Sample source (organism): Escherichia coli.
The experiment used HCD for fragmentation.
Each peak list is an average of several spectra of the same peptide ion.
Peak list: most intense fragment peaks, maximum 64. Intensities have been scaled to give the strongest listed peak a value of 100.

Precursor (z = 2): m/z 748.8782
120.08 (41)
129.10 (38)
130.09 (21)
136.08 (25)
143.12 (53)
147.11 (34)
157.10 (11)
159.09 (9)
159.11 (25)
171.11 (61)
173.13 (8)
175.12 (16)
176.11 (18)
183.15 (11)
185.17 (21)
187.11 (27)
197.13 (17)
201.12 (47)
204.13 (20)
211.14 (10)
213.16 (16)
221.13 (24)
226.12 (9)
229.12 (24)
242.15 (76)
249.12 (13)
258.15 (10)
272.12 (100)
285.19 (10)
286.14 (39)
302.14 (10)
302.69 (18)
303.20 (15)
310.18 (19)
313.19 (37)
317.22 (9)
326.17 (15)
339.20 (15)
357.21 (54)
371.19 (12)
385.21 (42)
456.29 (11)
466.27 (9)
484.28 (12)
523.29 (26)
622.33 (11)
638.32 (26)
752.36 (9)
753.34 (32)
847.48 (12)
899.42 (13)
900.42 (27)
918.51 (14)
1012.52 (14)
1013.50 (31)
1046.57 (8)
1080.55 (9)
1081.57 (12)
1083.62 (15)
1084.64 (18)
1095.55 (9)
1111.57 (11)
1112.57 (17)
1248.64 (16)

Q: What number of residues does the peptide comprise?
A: The peptide has 13 residues.

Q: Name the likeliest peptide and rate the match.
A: FTSDQAGRPQVYK
How sure: 99%
Runners-up: n/a

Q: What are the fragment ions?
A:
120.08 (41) [immonium F]
129.10 (38) [y1-H2O]
130.09 (21) [y1-NH3]
136.08 (25) [immonium Y]
143.12 (53) [?]
147.11 (34) [y1]
157.10 (11) [?]
159.09 (9) [?]
159.11 (25) [?]
171.11 (61) [?]
173.13 (8) [?]
175.12 (16) [?]
176.11 (18) [?]
183.15 (11) [?]
185.17 (21) [?]
187.11 (27) [?]
197.13 (17) [?]
201.12 (47) [?]
204.13 (20) [?]
211.14 (10) [?]
213.16 (16) [?]
221.13 (24) [a2]
226.12 (9) [?]
229.12 (24) [?]
242.15 (76) [?]
249.12 (13) [b2]
258.15 (10) [?]
272.12 (100) [?]
285.19 (10) [?]
286.14 (39) [?]
302.14 (10) [?]
302.69 (18) [?]
303.20 (15) [?]
310.18 (19) [y2]
313.19 (37) [?]
317.22 (9) [?]
326.17 (15) [?]
339.20 (15) [?]
357.21 (54) [?]
371.19 (12) [?]
385.21 (42) [?]
456.29 (11) [?]
466.27 (9) [?]
484.28 (12) [?]
523.29 (26) [?]
622.33 (11) [?]
638.32 (26) [?]
752.36 (9) [?]
753.34 (32) [?]
847.48 (12) [y7]
899.42 (13) [?]
900.42 (27) [?]
918.51 (14) [y8]
1012.52 (14) [?]
1013.50 (31) [?]
1046.57 (8) [y9]
1080.55 (9) [?]
1081.57 (12) [?]
1083.62 (15) [?]
1084.64 (18) [?]
1095.55 (9) [?]
1111.57 (11) [?]
1112.57 (17) [?]
1248.64 (16) [y11]

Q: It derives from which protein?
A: Tol-Pal system protein TolB (tolB, P0A855), residues 304 to 316.

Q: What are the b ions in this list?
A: b2.